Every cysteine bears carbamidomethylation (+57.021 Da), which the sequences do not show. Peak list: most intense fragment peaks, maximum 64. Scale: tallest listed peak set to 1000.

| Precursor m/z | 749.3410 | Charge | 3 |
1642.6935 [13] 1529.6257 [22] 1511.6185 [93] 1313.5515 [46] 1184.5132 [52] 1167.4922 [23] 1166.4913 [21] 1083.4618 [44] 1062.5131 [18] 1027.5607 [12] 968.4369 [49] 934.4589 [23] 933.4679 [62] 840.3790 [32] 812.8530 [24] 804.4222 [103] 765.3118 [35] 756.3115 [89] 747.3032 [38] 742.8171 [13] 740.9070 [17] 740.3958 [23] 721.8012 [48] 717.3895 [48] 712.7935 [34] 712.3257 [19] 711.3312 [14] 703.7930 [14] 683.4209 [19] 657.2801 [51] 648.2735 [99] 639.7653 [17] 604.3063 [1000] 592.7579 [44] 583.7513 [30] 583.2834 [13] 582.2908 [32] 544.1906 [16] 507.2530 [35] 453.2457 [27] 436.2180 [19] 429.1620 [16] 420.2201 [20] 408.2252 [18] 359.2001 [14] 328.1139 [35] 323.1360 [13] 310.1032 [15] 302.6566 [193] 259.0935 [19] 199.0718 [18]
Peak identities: 604.3063 (y6), 302.6566 (y6 2+), 804.4222 (y8), 1511.6185 (b14-H2O), 933.4679 (y9), 1184.5132 (b11), 968.4369 (b9), 717.3895 (y7), 1313.5515 (b12), 1083.4618 (b10), 507.2530 (y5), 840.3790 (b8), 582.2908 (b6), 453.2457 (b5), 1167.4922 (b11-NH3), 1529.6257 (b14), 1166.4913 (b11-H2O), 420.2201 (y4), 259.0935 (int(EE)), 436.2180 (b5-NH3), 1062.5131 (y10), 711.3312 (b7), 359.2001 (y7 2+), 323.1360 (b4-NH3)
What it could be: {"QGPGLEEEQDTQ(deam)ESLPSSTGR": "99%"}
PTMs: deamidation on Q12; Calculated monoisotopic mass: 2244.9982 Da; Mass error: +1.3 ppm; Bond coverage: 13 of 20; Protein's organism: Homo sapiens

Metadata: Derived from Homo sapiens. Protease used: trypsin. Note that fragmentation was by HCD.